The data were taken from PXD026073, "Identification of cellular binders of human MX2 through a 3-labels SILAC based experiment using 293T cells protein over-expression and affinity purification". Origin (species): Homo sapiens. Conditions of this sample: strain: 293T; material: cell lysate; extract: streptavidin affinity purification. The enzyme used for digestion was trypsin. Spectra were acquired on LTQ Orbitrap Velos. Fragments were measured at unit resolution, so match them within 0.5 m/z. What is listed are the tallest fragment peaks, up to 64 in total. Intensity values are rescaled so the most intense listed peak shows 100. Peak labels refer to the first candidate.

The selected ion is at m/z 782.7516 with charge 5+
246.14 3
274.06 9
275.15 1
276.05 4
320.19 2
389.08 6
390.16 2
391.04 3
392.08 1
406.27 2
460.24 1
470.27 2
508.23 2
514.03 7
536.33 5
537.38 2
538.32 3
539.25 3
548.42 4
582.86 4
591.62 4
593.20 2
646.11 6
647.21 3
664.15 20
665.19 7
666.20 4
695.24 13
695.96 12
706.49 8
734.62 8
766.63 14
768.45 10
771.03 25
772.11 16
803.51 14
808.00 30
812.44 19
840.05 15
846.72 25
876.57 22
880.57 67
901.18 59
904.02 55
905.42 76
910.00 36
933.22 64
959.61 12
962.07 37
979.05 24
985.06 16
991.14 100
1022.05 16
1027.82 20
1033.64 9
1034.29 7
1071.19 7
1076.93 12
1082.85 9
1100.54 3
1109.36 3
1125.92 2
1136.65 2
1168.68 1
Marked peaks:
246.14: a2
274.06: b2
389.08: b3
508.23: a4
536.33: b4
593.20: b5
664.15: b6
665.19: b6 iso1
706.49: y17+++
808.00: y20+++
846.72: y21+++
880.57: y22+++
904.02: y23+++
933.22: y24+++
991.14: y26+++
1033.64: y27+++
1082.85: b20++ or y28+++
Top hit: SWDFGAFQSSSATDSSMEEIFQHLMAYHQEASKR at M+1
Chance of being right: 0.85
Not ruled out: another sequence or form - 0.15
Theoretical neutral mass: 3907.7206 Da
Matched intensity: 43%
Backbone bonds with an ion: 13 of 33
Protein: Interferon-induced GTP-binding protein Mx1 (MX1, P20591)
Protein's organism: Homo sapiens
Measured neutral mass: 3908.722 Da (M+1 peak)